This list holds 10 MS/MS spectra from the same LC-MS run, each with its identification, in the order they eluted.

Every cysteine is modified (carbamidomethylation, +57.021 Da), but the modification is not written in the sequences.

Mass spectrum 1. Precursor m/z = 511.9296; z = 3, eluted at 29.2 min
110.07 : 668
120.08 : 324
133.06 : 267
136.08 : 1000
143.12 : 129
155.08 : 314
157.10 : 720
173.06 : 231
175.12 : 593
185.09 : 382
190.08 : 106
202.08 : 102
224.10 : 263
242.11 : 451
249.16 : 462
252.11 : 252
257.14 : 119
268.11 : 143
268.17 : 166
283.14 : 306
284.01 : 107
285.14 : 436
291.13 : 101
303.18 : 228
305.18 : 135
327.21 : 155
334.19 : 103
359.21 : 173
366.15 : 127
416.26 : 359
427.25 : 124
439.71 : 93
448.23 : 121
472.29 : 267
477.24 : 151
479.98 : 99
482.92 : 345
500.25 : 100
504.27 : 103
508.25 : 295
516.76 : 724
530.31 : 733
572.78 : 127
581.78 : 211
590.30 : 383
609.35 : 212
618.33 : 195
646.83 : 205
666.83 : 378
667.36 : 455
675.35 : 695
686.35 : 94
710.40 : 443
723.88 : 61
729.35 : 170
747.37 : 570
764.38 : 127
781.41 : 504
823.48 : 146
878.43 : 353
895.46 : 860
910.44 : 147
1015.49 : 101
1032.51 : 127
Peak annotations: H immonium at 110.07, F immonium at 120.08, PG internal at 155.08, a2 at 157.10, y1 at 175.12, b2 at 185.09, b3-H2O at 224.10, b3 at 242.11, HN internal at 252.11, y4-NH3++ at 257.14, PGL internal at 268.17, FH internal at 285.14, y2 at 303.18, y5++ at 334.19, HNN internal at 366.15, y3 at 416.26, y7-NH3++ at 439.71, y7++ at 448.23, y12+++ at 482.92, y8-NH3++ at 508.25, y8++ at 516.76, y4 at 530.31, y9-NH3++ at 581.78, y9++ at 590.30, y10++ at 646.83, y11-NH3++ at 666.83, y5 at 667.36, y11++ at 675.35, y12++ at 723.88, y6-NH3 at 764.38, y6 at 781.41, y7-NH3 at 878.43, y7 at 895.46, y8-NH3 at 1015.49, y8 at 1032.51
Potential peptides: {"SPGLFHNNHNLQR": "99%"}

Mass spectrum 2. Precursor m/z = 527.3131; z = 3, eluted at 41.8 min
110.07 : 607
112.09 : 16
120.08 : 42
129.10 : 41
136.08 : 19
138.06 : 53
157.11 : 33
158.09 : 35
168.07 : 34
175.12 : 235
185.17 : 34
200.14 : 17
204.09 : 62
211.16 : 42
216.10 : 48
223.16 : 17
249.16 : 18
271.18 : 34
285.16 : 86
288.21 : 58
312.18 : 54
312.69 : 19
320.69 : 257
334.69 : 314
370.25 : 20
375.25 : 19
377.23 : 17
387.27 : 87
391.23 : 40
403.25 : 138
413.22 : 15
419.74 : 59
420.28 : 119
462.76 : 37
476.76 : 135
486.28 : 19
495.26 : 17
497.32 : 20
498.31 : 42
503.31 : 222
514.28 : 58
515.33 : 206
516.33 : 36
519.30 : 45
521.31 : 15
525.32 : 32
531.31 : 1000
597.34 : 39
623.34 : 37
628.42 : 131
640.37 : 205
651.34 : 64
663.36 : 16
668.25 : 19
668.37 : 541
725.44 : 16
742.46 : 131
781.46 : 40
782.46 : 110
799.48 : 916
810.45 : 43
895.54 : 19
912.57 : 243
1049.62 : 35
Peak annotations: H immonium at 110.07, R-NH3 immonium at 112.09, F immonium at 120.08, y1-H2O at 157.11, y1-NH3 at 158.09, y1 at 175.12, y2-NH3 at 271.18, LGN internal at 285.16, y2 at 288.21, b5++ at 334.69, y3-NH3 at 370.25, a3 at 375.25, y3 at 387.27, b6++ at 391.23, b3 at 403.25, GNLQ internal at 413.22, b7++ at 419.74, b8++ at 476.76, y4-H2O at 497.32, y4-NH3 at 498.31, a4 at 503.31, b4-NH3 at 514.28, y4 at 515.33, p-H2O+++ at 521.31, y9++ at 525.32, b4 at 531.31, b10++ at 597.34, y5 at 628.42, a5 at 640.37, b5-NH3 at 651.34, b5 at 668.37, y6-NH3 at 725.44, y6 at 742.46, b6 at 781.46, y7-NH3 at 782.46, y7 at 799.48, y8-NH3 at 895.54, y8 at 912.57, y9 at 1049.62
Potential peptides: {"RVFQHLGNLQVLR": "99%"}

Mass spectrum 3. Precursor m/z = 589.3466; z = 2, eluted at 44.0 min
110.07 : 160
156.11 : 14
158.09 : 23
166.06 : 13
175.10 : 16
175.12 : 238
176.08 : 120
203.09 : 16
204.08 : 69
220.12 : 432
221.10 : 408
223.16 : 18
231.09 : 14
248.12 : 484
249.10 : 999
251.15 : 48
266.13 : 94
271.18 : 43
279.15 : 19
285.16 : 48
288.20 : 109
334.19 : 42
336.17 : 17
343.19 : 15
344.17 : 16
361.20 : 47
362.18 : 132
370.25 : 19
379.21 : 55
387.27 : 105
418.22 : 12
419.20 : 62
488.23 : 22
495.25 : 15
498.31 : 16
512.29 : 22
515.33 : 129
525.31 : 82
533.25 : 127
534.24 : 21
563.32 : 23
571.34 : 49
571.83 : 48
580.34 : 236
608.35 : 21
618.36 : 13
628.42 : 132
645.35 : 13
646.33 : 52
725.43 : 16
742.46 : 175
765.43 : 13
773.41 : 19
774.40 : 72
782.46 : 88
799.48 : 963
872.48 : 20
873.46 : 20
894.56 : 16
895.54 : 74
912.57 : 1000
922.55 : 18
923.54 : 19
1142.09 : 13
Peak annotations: H immonium at 110.07, y1-NH3 at 158.09, y1 at 175.12, HL-CO internal at 223.16, b2-H2O at 248.12, b2-NH3 at 249.10, HL internal at 251.15, b2 at 266.13, y2-NH3 at 271.18, LGN internal at 285.16, y2 at 288.20, b3-H2O at 361.20, b3-NH3 at 362.18, y3-NH3 at 370.25, b3 at 379.21, y3 at 387.27, b4-H2O at 418.22, b4-NH3 at 419.20, y4-NH3 at 498.31, y4 at 515.33, y9++ at 525.31, b5-NH3 at 533.25, p-H2O++ at 580.34, y5 at 628.42, b6-H2O at 645.35, b6-NH3 at 646.33, y6-NH3 at 725.43, y6 at 742.46, b7-H2O at 773.41, b7-NH3 at 774.40, y7-NH3 at 782.46, y7 at 799.48, b8-H2O at 872.48, b8-NH3 at 873.46, y8-NH3 at 895.54, y8 at 912.57
Potential peptides: {"QHLGNLQVLR": "99%"}

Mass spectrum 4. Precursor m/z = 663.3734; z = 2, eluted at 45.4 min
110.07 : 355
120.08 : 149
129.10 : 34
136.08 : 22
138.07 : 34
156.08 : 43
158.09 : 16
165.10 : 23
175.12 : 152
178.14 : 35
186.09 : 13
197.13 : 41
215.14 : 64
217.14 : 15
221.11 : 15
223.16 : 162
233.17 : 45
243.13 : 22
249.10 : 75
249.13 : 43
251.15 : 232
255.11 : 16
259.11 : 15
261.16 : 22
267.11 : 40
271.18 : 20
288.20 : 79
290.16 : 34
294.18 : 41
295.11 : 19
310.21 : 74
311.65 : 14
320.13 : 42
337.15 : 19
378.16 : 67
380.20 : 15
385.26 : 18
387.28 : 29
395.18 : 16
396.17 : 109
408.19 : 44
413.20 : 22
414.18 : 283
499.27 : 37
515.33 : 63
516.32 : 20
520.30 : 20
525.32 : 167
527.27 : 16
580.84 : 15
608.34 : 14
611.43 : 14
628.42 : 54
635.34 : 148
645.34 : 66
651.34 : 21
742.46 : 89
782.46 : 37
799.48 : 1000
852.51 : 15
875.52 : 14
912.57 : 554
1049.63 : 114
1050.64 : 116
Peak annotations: H immonium at 110.07, F immonium at 120.08, y1-NH3 at 158.09, y1 at 175.12, HL-CO internal at 223.16, a2 at 249.13, HL internal at 251.15, b2-H2O at 259.11, Q[+0.9840]H internal at 267.11, y2-NH3 at 271.18, y2 at 288.20, y3 at 387.28, b3-H2O at 396.17, b3 at 414.18, a4 at 499.27, y4 at 515.33, y9++ at 525.32, b4 at 527.27, y5 at 628.42, y6 at 742.46, y7-NH3 at 782.46, y7 at 799.48, y8 at 912.57, y9 at 1049.63, y9 iso1 at 1050.64
Potential peptides: {"FQ[+0.9840]HLGNLQVLR": "99%"}

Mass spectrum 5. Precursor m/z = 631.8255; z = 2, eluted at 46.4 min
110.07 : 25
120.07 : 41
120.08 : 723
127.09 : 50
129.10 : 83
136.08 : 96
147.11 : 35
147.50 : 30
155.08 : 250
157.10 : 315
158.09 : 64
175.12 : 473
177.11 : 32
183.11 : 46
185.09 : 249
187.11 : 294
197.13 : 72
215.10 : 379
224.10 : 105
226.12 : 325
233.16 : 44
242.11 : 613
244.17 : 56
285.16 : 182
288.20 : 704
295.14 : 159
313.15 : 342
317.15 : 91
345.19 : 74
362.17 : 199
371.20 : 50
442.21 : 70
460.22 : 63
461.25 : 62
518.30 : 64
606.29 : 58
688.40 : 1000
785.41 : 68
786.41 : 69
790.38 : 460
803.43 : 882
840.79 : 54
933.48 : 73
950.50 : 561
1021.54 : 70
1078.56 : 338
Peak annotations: F immonium at 120.08, PG-CO internal at 127.09, PG internal at 155.08, a2 at 157.10, y1-NH3 at 158.09, y1 at 175.12, b2 at 185.09, b3-H2O at 224.10, PGA internal at 226.12, b3 at 242.11, a4 at 285.16, y2 at 288.20, b4-H2O at 295.14, b4 at 313.15, b5-H2O at 442.21, b5 at 460.22, y4 at 518.30, y6 at 688.40, y7-H2O at 785.41, y7-NH3 at 786.41, y7 at 803.43, y8-NH3 at 933.48, y8 at 950.50, y9 at 1021.54, y10 at 1078.56
Potential peptides: {"SPGAFN[+0.9840]GLTELR": "99%"}

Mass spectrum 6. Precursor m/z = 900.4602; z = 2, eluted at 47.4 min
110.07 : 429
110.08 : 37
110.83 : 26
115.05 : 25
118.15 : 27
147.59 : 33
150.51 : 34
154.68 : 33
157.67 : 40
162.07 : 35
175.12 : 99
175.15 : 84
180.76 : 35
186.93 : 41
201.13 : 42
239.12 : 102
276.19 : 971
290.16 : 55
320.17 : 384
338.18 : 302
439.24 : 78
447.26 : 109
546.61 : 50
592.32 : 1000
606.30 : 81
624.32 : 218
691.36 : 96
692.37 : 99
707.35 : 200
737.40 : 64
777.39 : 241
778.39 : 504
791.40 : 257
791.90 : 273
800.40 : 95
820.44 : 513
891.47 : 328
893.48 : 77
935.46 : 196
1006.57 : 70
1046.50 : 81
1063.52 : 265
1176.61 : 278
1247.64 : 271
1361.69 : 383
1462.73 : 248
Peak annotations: H immonium at 110.07, y1 at 175.12, b2 at 201.13, HT internal at 239.12, b3-H2O at 320.17, b3 at 338.18, b4 at 439.24, y5 at 592.32, b6-H2O at 606.30, b6 at 624.32, y6 at 707.35, b7 at 737.40, y14-H2O++ at 791.40, y14-NH3++ at 791.90, y14++ at 800.40, y7 at 820.44, y8 at 935.46, y9-NH3 at 1046.50, y9 at 1063.52, y10 at 1176.61, y11 at 1247.64, y12 at 1361.69, y13 at 1462.73
Potential peptides: {"SLHTNALQDLDGNVFR": "99%"}

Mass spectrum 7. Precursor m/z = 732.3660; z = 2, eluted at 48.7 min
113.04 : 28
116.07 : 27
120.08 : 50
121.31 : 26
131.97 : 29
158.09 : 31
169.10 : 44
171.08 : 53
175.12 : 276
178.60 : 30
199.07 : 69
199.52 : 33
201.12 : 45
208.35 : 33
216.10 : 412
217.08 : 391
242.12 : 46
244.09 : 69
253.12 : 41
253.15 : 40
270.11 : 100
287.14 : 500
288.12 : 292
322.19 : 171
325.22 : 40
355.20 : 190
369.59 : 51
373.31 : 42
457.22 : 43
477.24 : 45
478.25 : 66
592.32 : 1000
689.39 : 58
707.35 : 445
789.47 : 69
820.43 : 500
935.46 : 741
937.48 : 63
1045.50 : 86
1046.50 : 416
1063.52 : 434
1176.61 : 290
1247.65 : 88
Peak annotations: F immonium at 120.08, y1-NH3 at 158.09, y1 at 175.12, b2-H2O at 199.07, QD-CO internal at 216.10, b2 at 217.08, QD internal at 244.09, b3-H2O at 270.11, b3 at 288.12, y2 at 322.19, y5 at 592.32, y6 at 707.35, y7 at 820.43, y8 at 935.46, y9-H2O at 1045.50, y9-NH3 at 1046.50, y9 at 1063.52, y10 at 1176.61, y11 at 1247.65
Potential peptides: {"TN[+0.9840]ALQDLDGNVFR": "95%"}

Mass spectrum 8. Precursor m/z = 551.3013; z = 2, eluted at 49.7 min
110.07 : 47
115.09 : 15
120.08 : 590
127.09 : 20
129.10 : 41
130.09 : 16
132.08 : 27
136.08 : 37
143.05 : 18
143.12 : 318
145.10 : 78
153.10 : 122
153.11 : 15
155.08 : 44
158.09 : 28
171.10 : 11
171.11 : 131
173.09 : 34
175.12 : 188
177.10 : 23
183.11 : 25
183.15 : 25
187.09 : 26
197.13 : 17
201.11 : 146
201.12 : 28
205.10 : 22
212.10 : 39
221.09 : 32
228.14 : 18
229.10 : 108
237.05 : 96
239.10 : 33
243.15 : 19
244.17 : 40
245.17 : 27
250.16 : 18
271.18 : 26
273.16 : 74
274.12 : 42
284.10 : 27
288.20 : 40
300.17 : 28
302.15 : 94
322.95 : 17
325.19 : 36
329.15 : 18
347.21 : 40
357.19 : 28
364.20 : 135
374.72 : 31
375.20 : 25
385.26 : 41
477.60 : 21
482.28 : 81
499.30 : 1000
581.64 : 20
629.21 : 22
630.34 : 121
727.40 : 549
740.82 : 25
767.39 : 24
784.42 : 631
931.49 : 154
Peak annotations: F immonium at 120.08, GP-CO internal at 127.09, a2 at 143.12, b2-H2O at 153.10, GP internal at 155.08, y1-NH3 at 158.09, b2 at 171.11, y1 at 175.12, FG-CO internal at 177.10, PM-CO internal at 201.11, FG internal at 205.10, PN internal at 212.10, NL internal at 228.14, PM internal at 229.10, y2-NH3 at 271.18, y2 at 288.20, b3-H2O at 300.17, FGP internal at 302.15, PNL internal at 325.19, a4 at 347.21, b4-H2O at 357.19, y6++ at 364.20, b4 at 375.20, y4-NH3 at 482.28, y4 at 499.30, y5 at 630.34, y6 at 727.40, y7-NH3 at 767.39, y7 at 784.42, y8 at 931.49
Potential peptides: {"GIFGPMPNLR": "99%"}

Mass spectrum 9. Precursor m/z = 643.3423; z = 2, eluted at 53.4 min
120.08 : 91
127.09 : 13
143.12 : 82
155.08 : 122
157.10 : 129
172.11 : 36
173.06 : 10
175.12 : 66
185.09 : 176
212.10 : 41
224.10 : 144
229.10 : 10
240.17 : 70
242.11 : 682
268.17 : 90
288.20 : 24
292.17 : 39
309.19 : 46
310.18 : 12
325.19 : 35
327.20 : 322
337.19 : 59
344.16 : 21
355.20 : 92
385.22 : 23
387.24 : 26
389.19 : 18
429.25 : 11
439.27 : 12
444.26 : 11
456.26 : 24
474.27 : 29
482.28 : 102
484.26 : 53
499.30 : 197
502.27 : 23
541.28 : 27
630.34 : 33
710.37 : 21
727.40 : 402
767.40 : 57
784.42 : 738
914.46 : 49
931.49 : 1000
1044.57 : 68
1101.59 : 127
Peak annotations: F immonium at 120.08, PG-CO internal at 127.09, PG internal at 155.08, a2 at 157.10, y1 at 175.12, b2 at 185.09, PN internal at 212.10, b3-H2O at 224.10, PM internal at 229.10, b3 at 242.11, PGI internal at 268.17, y2 at 288.20, PNL internal at 325.19, a4 at 327.20, b4-H2O at 337.19, b4 at 355.20, y3-NH3 at 385.22, a5 at 474.27, y4-NH3 at 482.28, b5-H2O at 484.26, y4 at 499.30, b5 at 502.27, b6-H2O at 541.28, y5 at 630.34, y6-NH3 at 710.37, y6 at 727.40, y7 at 784.42, y8-NH3 at 914.46, y8 at 931.49, y9 at 1044.57, y10 at 1101.59
Potential peptides: {"SPGIFGPMPNLR": "99%"}

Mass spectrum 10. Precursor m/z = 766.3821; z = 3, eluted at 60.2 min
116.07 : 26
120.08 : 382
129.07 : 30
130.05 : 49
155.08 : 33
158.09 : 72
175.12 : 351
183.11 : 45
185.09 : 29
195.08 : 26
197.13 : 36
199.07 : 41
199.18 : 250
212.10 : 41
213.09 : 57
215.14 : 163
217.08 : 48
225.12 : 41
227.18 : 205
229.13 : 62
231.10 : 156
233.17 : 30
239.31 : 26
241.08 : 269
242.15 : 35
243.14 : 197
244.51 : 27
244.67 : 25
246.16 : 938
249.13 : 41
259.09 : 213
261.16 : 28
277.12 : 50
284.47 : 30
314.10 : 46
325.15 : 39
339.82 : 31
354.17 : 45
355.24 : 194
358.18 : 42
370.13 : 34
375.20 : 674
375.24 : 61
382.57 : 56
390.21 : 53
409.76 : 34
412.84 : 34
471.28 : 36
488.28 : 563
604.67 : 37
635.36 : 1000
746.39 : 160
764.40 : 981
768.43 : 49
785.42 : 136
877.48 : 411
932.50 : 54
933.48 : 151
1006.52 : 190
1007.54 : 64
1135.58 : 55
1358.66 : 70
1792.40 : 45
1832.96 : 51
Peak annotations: F immonium at 120.08, y1-NH3 at 158.09, y1 at 175.12, SE-H2O internal at 199.07, a2 at 199.18, TE-H2O internal at 213.09, EI-CO internal at 215.14, SE internal at 217.08, EI-H2O internal at 225.12, b2 at 227.18, y2-NH3 at 229.13, TE internal at 231.10, FL-CO internal at 233.17, EE-H2O internal at 241.08, LQ internal at 242.15, EI internal at 243.14, y2 at 246.16, FT internal at 249.13, EE internal at 259.09, FL internal at 261.16, EF internal at 277.12, b3 at 355.24, y3-NH3 at 358.18, y3 at 375.20, IEF internal at 390.21, y4 at 488.28, y5 at 635.36, y6-H2O at 746.39, y6 at 764.40, b7 at 785.42, y7 at 877.48, y8 at 1006.52, y9 at 1135.58
Potential peptides: {"LLQVDSEFTEEEIEFLEAR": "99%"}

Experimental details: The sample was taken from Homo sapiens. Precursors were fragmented using HCD.